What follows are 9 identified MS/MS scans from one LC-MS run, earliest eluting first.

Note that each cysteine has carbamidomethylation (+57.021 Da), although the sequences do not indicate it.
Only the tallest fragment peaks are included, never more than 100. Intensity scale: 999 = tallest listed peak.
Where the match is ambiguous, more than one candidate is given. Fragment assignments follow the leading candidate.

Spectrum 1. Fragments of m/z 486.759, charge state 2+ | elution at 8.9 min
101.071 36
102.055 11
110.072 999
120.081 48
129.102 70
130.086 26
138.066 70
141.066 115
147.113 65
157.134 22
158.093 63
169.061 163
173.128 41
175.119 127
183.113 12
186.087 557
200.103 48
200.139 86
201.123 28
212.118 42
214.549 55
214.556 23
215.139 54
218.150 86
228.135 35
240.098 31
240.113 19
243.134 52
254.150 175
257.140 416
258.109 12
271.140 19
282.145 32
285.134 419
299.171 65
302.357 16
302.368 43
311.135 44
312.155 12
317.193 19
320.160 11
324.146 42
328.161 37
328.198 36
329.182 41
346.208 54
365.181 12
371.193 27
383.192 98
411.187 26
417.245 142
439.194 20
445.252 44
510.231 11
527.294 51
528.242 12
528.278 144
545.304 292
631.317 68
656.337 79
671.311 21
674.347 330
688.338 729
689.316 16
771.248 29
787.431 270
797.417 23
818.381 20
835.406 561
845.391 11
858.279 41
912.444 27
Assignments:
147.113  y1
218.150  y2
346.208  y3
417.245  y4
545.304  y5
674.347  y6
787.431  y7
186.087  b2
299.171  b3
129.102  y1-H2O
130.086  y1-NH3
200.139  y2-H2O
201.123  y2-NH3
328.198  y3-H2O
329.182  y3-NH3
528.278  y5-NH3
169.061  b2-NH3
282.145  b3-NH3
411.187  b4-NH3
158.093  a2
271.140  internal AQA
328.161  internal QAQ
371.193  internal LQ[Deamidated]Q
101.071  Q immonium
Potential peptides:
- ANLQ[Deamidated]QAQAK, probability 0.99
Share of listed intensity explained: 36%

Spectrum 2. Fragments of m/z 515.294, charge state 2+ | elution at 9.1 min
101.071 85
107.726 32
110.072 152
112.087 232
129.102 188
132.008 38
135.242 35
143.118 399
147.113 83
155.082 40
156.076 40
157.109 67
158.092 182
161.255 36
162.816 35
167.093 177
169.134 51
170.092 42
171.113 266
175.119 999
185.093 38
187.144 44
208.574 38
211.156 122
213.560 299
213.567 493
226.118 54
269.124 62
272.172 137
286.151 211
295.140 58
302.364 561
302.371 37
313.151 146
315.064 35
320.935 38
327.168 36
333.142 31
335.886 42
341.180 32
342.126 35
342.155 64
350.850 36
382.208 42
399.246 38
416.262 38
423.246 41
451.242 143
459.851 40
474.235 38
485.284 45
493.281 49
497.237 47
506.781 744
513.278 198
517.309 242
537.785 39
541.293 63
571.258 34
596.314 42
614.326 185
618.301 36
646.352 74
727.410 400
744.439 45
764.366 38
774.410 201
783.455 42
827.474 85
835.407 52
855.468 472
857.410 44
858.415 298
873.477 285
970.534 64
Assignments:
175.119  y1
416.262  y3
517.309  y4
646.352  y5
774.410  y6
873.477  y7
513.278  b4
614.326  b5
727.410  b6
855.468  b7
157.109  y1-H2O
158.092  y1-NH3
286.151  y2-NH3
596.314  b5-H2O
485.284  a4
827.474  a7
506.781  parent-NH3++
101.071  Q immonium
112.087  R-NH3 immonium
Potential peptides:
- RVQQ[Deamidated]TLQR, probability 0.98
Share of listed intensity explained: 48%

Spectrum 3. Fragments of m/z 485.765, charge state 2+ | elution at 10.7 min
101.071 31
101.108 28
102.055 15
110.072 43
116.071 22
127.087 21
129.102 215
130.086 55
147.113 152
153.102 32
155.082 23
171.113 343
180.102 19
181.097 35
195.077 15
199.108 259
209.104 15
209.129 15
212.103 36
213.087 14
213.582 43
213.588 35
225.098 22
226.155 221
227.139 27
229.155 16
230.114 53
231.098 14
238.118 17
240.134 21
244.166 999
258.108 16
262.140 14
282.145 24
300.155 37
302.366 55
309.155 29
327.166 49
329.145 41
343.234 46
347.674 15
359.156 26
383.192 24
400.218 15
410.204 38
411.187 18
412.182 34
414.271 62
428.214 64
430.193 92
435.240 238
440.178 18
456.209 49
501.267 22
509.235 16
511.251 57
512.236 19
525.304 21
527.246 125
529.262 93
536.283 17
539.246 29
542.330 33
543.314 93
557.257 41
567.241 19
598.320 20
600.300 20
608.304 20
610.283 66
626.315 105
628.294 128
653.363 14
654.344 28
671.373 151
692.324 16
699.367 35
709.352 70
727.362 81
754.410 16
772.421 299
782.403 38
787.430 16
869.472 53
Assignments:
147.113  y1
244.166  y2
343.234  y3
414.271  y4
543.314  y5
671.373  y6
772.421  y7
869.472  y8
435.240  y8++
199.108  b2
300.155  b3
428.214  b4
557.257  b5
628.294  b6
727.362  b7
129.102  y1-H2O
130.086  y1-NH3
226.155  y2-H2O
227.139  y2-NH3
654.344  y6-NH3
754.410  y7-H2O
181.097  b2-H2O
282.145  b3-H2O
410.204  b4-H2O
411.187  b4-NH3
539.246  b5-H2O
610.283  b6-H2O
709.352  b7-H2O
171.113  a2
400.218  a4
529.262  a5
600.300  a6
699.367  a7
212.103  internal TQ-H2O
230.114  internal TQ
258.108  internal QQ[Deamidated]
309.155  internal PTQ-H2O
327.166  internal PTQ
329.145  internal QQ[Deamidated]A
359.156  internal TQQ[Deamidated]
430.193  internal TQQ[Deamidated]A
456.209  internal PTQQ[Deamidated]
527.246  internal PTQQ[Deamidated]A
626.315  internal PTQQ[Deamidated]AV
101.071  Q immonium
101.108  K immonium
Potential peptides:
- TPTQQ[Deamidated]AVPK, probability 0.95
Share of listed intensity explained: 84%

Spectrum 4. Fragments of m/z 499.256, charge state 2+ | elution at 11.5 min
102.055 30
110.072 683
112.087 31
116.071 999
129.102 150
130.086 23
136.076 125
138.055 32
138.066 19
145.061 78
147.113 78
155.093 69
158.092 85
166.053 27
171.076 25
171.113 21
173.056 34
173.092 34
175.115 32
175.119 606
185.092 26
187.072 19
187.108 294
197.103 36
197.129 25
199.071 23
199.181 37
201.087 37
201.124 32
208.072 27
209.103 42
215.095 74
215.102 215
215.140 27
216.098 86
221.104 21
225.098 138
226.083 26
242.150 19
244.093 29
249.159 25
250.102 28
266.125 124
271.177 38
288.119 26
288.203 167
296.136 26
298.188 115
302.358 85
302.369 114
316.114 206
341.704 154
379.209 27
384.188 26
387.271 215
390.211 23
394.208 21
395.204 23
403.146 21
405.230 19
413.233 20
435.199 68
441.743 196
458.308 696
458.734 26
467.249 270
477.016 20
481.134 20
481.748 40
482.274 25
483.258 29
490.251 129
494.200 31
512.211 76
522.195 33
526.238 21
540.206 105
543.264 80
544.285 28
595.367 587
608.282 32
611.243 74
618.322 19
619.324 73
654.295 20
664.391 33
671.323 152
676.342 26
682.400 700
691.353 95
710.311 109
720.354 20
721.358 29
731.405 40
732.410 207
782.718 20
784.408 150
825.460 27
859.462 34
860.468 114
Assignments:
175.119  y1
288.203  y2
387.271  y3
458.308  y4
595.367  y5
298.188  y5++
682.400  y6
341.704  y6++
825.460  y7
413.233  y7++
441.743  y8++
173.056  b2
316.114  b3
403.146  b4
540.206  b5
611.243  b6
710.311  b7
158.092  y1-NH3
271.177  y2-NH3
664.391  y6-H2O
522.195  b5-H2O
145.061  a2
288.119  a3
512.211  a5
490.251  parent-H2O++
171.113  internal AV
173.092  internal GE[Methyl]-CO
197.103  internal SH-CO
201.087  internal GE[Methyl]
209.103  internal HA
225.098  internal SH
296.136  internal SHA
395.204  internal SHAV
110.072  H immonium
112.087  R-NH3 immonium
Potential peptides:
- DGE[Methyl]SHAVIR, probability 0.90
Share of listed intensity explained: 54%

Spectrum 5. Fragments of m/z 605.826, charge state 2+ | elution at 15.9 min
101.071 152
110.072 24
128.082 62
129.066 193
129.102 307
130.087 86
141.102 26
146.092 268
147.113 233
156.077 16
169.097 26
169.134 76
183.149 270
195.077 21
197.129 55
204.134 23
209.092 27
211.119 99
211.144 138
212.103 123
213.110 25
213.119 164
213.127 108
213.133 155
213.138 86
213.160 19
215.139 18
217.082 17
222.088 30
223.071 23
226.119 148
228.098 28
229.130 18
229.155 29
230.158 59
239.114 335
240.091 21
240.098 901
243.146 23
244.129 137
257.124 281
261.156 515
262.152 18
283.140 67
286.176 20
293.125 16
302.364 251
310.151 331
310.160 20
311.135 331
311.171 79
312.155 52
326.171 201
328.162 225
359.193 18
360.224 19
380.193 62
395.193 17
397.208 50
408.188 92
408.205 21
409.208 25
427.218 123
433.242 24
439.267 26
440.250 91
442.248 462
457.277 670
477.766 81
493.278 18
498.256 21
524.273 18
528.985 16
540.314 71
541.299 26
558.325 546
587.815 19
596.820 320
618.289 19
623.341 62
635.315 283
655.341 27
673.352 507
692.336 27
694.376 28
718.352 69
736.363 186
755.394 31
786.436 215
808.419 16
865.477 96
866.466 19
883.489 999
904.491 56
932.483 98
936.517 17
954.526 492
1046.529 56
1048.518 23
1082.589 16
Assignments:
147.113  y1
261.156  y2
360.224  y3
457.277  y4
558.325  y5
673.352  y6
786.436  y7
883.489  y8
442.248  y8++
954.526  y9
477.766  y9++
1082.589  y10
257.124  b2
328.162  b3
129.102  y1-H2O
130.087  y1-NH3
243.146  y2-H2O
244.129  y2-NH3
439.267  y4-H2O
440.250  y4-NH3
540.314  y5-H2O
541.299  y5-NH3
655.341  y6-H2O
865.477  y8-H2O
866.466  y8-NH3
433.242  y8-H2O++
936.517  y9-H2O
239.114  b2-H2O
240.098  b2-NH3
310.151  b3-H2O
311.135  b3-NH3
408.188  b4-NH3
635.315  b6-H2O
736.363  b7-H2O
932.483  b9-H2O
1046.529  b10-H2O
101.071  a1
229.130  a2
596.820  parent-H2O++
141.102  internal AP-CO
169.097  internal AP
169.134  internal PV-CO
183.149  internal PL-CO
197.129  internal PV
211.144  internal PL
217.082  internal DT
311.171  internal PVN
326.171  internal PLD
397.208  internal APLD
427.218  internal PLDT
524.273  internal PLDTP
623.341  internal PLDTPV
Potential peptides:
- QQAPLDTPVNK, probability 0.99
Share of listed intensity explained: 79%

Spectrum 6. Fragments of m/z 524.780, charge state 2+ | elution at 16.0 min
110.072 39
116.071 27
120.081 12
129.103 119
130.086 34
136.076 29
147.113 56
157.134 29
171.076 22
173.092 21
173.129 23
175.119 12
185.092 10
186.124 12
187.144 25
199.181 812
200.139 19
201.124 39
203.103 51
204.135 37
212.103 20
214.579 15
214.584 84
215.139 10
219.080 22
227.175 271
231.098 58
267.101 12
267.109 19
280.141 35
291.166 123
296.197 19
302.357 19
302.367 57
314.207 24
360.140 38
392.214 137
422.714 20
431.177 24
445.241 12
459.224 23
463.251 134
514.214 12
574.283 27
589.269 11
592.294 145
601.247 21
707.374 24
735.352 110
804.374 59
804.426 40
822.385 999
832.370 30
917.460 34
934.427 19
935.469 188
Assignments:
147.113  y1
204.135  y2
291.166  y3
392.214  y4
463.251  y5
592.294  y6
735.352  y7
822.385  y8
935.469  y9
227.175  b2
314.207  b3
129.103  y1-H2O
130.086  y1-NH3
186.124  y2-H2O
445.241  y5-H2O
574.283  y6-H2O
804.374  y8-H2O
917.460  y9-H2O
296.197  b3-H2O
199.181  a2
173.092  internal AT
173.129  internal LS-CO
201.124  internal LS
203.103  internal SE[Methyl]-CO
231.098  internal SE[Methyl]
360.140  internal SE[Methyl]E
431.177  internal SE[Methyl]EA
Potential peptides:
- ILSE[Methyl]EATSGK, probability 0.90
Share of listed intensity explained: 83%

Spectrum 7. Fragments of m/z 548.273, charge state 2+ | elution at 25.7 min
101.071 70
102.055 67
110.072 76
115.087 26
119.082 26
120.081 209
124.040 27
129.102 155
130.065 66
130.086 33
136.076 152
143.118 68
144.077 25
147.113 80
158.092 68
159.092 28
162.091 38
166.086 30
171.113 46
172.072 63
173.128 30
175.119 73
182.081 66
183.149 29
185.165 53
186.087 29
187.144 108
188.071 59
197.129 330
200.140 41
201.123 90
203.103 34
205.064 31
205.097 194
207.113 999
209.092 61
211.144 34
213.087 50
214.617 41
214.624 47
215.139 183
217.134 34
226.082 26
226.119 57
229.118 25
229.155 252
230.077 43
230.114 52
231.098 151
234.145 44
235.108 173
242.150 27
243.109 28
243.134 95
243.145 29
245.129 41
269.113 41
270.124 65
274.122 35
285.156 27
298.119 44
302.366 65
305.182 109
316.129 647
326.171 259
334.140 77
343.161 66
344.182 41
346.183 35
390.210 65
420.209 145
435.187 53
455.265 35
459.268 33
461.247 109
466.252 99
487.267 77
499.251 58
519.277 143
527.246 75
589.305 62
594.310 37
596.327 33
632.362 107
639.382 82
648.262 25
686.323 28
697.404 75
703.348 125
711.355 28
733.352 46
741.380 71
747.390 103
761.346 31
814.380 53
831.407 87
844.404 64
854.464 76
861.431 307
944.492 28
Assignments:
147.113  y1
234.145  y2
305.182  y3
420.209  y4
519.277  y5
632.362  y6
747.390  y7
861.431  y8
235.108  b2
129.102  y1-H2O
130.086  y1-NH3
844.404  y8-NH3
207.113  a2
343.161  internal NDL
120.081  F immonium
Potential peptides:
- SFNDLVDASK, probability 0.99
Share of listed intensity explained: 31%

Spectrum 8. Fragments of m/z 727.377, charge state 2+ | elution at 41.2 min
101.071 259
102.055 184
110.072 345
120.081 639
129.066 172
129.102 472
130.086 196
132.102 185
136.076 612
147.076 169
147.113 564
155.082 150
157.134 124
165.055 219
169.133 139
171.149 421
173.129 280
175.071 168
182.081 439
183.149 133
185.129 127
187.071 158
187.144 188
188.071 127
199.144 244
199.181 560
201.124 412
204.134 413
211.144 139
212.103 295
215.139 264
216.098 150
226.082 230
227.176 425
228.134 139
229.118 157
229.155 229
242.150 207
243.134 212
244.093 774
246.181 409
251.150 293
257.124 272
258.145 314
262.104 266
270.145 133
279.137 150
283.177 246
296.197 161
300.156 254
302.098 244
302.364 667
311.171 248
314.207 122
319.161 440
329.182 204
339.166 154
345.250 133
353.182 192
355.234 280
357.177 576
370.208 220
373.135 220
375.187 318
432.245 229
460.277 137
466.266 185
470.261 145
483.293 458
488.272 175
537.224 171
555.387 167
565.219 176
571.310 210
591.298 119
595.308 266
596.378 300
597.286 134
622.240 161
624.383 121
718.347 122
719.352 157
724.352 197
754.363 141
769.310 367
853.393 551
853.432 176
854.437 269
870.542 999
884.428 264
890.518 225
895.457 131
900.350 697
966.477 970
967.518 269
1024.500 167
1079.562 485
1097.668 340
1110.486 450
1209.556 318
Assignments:
147.113  y1
204.134  y2
319.161  y3
432.245  y4
595.308  y5
724.352  y6
853.393  y7
966.477  y8
1079.562  y9
175.071  b2
262.104  b3
375.187  b4
488.272  b5
129.102  y1-H2O
130.086  y1-NH3
244.093  b3-H2O
357.177  b4-H2O
470.261  b5-H2O
147.076  a2
460.277  a5
296.197  internal SLL-H2O
314.207  internal SLL
102.055  E immonium
136.076  Y immonium
Potential peptides:
- SSSLLLEEYIDGK, probability 0.99
Share of listed intensity explained: 30%

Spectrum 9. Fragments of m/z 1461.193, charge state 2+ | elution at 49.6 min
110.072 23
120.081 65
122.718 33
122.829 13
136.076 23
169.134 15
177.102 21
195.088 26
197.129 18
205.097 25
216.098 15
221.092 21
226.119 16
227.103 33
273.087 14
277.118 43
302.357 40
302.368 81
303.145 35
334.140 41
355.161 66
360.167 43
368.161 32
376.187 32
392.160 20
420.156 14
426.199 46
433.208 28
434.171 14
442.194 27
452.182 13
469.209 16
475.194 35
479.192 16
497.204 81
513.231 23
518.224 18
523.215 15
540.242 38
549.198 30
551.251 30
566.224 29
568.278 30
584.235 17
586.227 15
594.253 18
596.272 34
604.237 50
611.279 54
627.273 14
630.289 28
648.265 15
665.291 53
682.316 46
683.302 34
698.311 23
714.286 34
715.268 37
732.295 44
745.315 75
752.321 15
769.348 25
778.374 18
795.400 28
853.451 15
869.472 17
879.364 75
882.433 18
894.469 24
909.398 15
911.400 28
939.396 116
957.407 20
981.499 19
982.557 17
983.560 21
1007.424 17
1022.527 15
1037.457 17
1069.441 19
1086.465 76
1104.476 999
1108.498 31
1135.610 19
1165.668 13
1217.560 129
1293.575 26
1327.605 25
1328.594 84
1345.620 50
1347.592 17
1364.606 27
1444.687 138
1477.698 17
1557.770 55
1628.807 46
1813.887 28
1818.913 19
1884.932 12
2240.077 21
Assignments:
303.145  y2
360.167  y3
475.194  y4
604.237  y5
732.295  y6
879.364  y7
1007.424  y8
1104.476  y9
1217.560  y10
1345.620  y11
1444.687  y12
1557.770  y13
1628.807  y14
1813.887  y16
1884.932  y17
221.092  b2
368.161  b3
497.204  b4
596.272  b5
683.302  b6
909.398  b8
1037.457  b9
1108.498  b10
1293.575  b12
1364.606  b13
1477.698  b14
586.227  y5-H2O
714.286  y6-H2O
715.268  y6-NH3
1086.465  y9-H2O
1327.605  y11-H2O
1328.594  y11-NH3
479.192  b4-H2O
665.291  b6-H2O
1347.592  b13-NH3
469.209  a4
568.278  a5
177.102  internal GF-CO
195.088  internal GH
205.097  internal GF
226.119  internal PQ
227.103  internal PE
277.118  internal FE
334.140  internal GFE
355.161  internal PEQ
376.187  internal FEV
426.199  internal PEQA
433.208  internal GFEV
442.194  internal SPEQ
540.242  internal PEQAN
611.279  internal PEQANA
630.289  internal PQFQE
745.315  internal PQFQED
110.072  H immonium
120.081  F immonium
136.076  Y immonium
Potential peptides:
- YGFEVSPEQANAAIVQIPQFQEDGHF, probability 0.99
Share of listed intensity explained: 75%

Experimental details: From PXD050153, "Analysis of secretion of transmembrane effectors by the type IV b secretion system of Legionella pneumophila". Taxon: Legionella pneumophila. Protease: trypsin. Tandem mass spectra were obtained on Q Exactive by means of HCD fragmentation.